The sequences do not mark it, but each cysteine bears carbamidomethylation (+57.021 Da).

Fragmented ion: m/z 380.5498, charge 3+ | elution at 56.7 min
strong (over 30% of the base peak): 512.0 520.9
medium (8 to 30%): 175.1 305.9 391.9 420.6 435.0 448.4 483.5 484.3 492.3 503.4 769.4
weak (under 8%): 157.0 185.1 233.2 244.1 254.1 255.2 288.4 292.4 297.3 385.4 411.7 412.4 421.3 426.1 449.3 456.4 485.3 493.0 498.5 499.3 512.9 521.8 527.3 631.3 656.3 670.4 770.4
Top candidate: VGNHTFLVPR
ID confidence: 0.99
Other candidates: none
PTMs: none
Chemical formula: C52H82N16O13
Theoretical neutral mass: 1138.6247 Da
Bond coverage: 7 of 9
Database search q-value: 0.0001
Protein: Cell wall hydrolase SleB domain-containing protein (B9G79_13640, A0A1Z3NAN1)
Location: 147-156
Protein's organism: Bdellovibrio bacteriovorus
Precursor neutral mass: 1138.628 Da
Assignments: 175.1: y1, 484.3: y4, 631.3: y5, 492.3: y8²⁺, 520.9: y9²⁺, 656.3: b6, 769.4: b7, 385.4: b7²⁺, 435.0: b8²⁺, 512.0: y9-H2O²⁺, 483.5: b9²⁺ or y8-H2O²⁺, 485.3: y4 13C, 770.4: b7 13C

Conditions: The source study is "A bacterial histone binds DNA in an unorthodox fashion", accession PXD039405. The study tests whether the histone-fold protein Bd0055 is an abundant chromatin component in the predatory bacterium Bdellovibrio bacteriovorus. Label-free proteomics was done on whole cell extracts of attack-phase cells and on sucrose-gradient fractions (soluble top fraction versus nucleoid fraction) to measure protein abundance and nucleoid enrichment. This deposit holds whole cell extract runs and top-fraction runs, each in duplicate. Recorded for this sample: organism: Bdellovibrio bacteriovorus; material: cells; extract: sucrose gradient top fraction (soluble cytosolic proteins); method: LTQ Orbitrap Velos, CID, 120 min stepped gradient. Digestion: trypsin. The method of fragmentation was CID. Low-resolution MS/MS; allow 0.5 m/z on fragment masses.